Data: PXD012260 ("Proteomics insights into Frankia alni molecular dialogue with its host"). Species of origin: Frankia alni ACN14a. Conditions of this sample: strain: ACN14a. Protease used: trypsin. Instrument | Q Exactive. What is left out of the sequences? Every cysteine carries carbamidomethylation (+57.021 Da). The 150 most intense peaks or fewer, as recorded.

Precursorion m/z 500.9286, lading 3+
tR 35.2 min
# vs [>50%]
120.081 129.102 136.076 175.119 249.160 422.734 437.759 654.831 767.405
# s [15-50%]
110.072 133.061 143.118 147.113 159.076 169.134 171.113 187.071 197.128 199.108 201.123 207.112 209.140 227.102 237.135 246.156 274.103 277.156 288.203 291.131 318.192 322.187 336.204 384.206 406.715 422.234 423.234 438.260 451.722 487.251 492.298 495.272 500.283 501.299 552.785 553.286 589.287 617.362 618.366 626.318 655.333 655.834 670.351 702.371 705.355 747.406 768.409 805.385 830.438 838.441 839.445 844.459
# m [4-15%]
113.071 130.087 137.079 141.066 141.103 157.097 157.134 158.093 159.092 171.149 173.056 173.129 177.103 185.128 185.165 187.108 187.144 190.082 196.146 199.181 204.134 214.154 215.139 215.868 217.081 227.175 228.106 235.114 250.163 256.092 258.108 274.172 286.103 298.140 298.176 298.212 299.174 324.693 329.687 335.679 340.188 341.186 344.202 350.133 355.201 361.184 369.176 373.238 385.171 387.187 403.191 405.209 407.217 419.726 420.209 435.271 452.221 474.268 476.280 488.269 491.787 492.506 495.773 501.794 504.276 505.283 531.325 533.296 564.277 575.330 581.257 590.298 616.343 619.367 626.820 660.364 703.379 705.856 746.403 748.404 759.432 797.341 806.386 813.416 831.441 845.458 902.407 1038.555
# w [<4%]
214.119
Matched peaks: 147.113 [y1 +K], 204.134 [y2 +G], 420.209 [y4 +SE], 533.296 [y5 +L], 670.351 [y6 +H], 335.679 [y6(2+)], 767.405 [y7 +P], 384.206 [y7(2+)], 838.441 [y8 +A], 419.726 [y8(2+)], 1038.555 [y10 +SI], 277.156 [b2 +IY], 129.102 [y1-H2O], 130.087 [y1-NH3], 187.108 [y2-NH3], 813.416 [b8-H2O], 249.160 [a2], 110.072 [immonium H], 136.076 [immonium Y], 137.079 [immonium Y 13C], 250.163 [a2 13C], 768.409 [y7 13C], 839.445 [y8 13C]
Sequences that fit:
- IYADSIAPHLSEGK	0.99
PTMs: none; Chemical formula: C67H105N17O22; Theoretical neutral mass: 1499.7620 Da; Backbone bonds with an ion: 9 of 13; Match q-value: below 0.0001; Source protein: Ketol-acid reductoisomerase (NADP(+)) (ilvC, Q0RDI8); Protein positions: 89-102; Species: Frankia alni
Likely interfering peptide: GVPELVTER/2 at m/z 500.28, with 157.097 [b2], 175.119 [y1], 405.209 [y3], 504.276 [y4], 617.362 [y5], 746.403 [y6]